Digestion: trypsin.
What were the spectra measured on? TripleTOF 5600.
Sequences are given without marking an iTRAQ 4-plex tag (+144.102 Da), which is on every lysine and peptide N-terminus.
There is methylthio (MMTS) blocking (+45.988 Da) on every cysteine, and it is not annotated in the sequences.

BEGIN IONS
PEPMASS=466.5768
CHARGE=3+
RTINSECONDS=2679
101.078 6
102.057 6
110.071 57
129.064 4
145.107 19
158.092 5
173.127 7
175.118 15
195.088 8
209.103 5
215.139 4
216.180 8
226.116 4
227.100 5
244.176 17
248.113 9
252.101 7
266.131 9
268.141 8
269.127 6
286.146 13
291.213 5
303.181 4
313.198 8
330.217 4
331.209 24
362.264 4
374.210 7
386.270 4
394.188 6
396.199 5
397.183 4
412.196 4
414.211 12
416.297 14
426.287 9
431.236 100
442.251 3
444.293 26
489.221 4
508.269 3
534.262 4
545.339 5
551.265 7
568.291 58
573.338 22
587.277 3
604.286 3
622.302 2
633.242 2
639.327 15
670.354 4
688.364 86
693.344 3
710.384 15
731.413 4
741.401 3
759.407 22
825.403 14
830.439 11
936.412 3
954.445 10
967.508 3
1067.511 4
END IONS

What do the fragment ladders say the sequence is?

Precursor record: m/z 466.5768 | charge 3+ | neutral mass 1396.709 Da.

Reading the y ions from the C-terminus, with water plus a proton (19.018) as the start:
y1 175.118: +156.100 = R
y2 303.181: +128.063 = Q
y3 374.210: +71.029 = A
y4 431.236: +57.026 = G
y5 568.291: +137.055 = H
y6 639.327: +71.036 = A
y(n) 825.403: +186.076 = a gap that fits W, or A + D, or E + G (order open)
y(n) 954.445: +129.042 = E
y(n) 1067.511: +113.066 = L/I
Last y ion to whole peptide (MH+): 330.20 = a gap that fits S + V, after taking off the terminal +144.10 (order open)

b ions, from the N-terminus, starting at a proton (1.007):
b1 244.176: +243.169 = V with the terminal +144.10
b2 331.209: +87.033 = S
b3 444.293: +113.084 = L/I
b4 573.338: +129.045 = E
b5 688.364: +115.026 = D
b6 759.407: +71.043 = A
b7 830.439: +71.032 = A
b8 967.508: +137.069 = H

Peptide: VSLEDAAHGAQR | calculated mass: 1396.718 Da. The steps do not tell L from I, so the letters chosen there are not shown by the ladders.

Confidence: 99%
Peak annotations:
y1: 175.118
y2: 303.181
y3: 374.210
y4: 431.236
y5: 568.291
y6: 639.327
y8: 825.403
y9: 954.445
y10: 1067.511
y10^2: 534.262
b1: 244.176
b2: 331.209
b3: 444.293
b4: 573.338
b5: 688.364
b6: 759.407
b7: 830.439
b8: 967.508
y1-17: 158.092
y2-17: 286.146
y4-17: 414.211
y5-17: 551.265
y6-17: 622.302
y7-17: 693.344
y9-18: 936.412
b2-18: 313.198
b3-18: 426.287
b5-18: 670.354
b6-18: 741.401
a1: 216.180
a3: 416.297
a4: 545.339
internal-GA: 129.064
internal-HG: 195.088
internal-AH: 209.103
imm(H): 110.071